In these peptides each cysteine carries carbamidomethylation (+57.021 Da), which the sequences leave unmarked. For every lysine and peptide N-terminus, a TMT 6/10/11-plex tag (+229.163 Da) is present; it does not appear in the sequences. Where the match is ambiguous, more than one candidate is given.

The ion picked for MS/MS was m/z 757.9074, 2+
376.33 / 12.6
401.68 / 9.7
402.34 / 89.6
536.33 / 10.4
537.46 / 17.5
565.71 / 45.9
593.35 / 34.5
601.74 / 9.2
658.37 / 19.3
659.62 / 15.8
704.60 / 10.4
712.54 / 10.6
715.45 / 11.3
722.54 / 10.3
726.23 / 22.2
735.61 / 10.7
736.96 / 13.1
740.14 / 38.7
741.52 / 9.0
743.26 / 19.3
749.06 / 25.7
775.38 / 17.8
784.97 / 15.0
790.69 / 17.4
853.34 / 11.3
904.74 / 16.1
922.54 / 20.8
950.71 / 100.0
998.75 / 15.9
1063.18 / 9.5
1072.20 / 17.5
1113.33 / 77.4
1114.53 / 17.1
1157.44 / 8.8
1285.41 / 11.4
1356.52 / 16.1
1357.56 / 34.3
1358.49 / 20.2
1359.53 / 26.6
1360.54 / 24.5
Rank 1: GDYPLFGCK
Chance of being right: 99%
Next best: -
Mods: only the fixed ones | Elemental formula: C64[13C]8H109N13[15N]2O18S | Calculated monoisotopic mass: 1513.8005 Da | Precursor error: -0.2 ppm | Intensity explained: 51% | Backbone bonds with an ion: 7 of 8 | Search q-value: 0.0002 | Protein: mRNA cap guanine-N(7) methyltransferase (RNMT, O43148) | Species: Homo sapiens
What each peak is:
376.33: y1
536.33: y2
593.35: y3
740.14: y4
853.34: y5
950.71: y6
1113.33: y7
402.34: b2
775.38: b5
922.54: b6
537.46: a3
749.06: prec-H2O++
1114.53: y7 isotope

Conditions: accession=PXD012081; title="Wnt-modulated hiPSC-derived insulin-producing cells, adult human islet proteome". Source organism: Homo sapiens. The sample: run type: fraction series; material: hiPSC-derived pancreatic endocrine cells and adult pancreatic islets (mixed in TMT pool); extract: basic pH reversed-phase peptide fraction. The protease here was trypsin. Acquisition: CID on Orbitrap Fusion. Fragment m/z values are accurate only to about 0.5.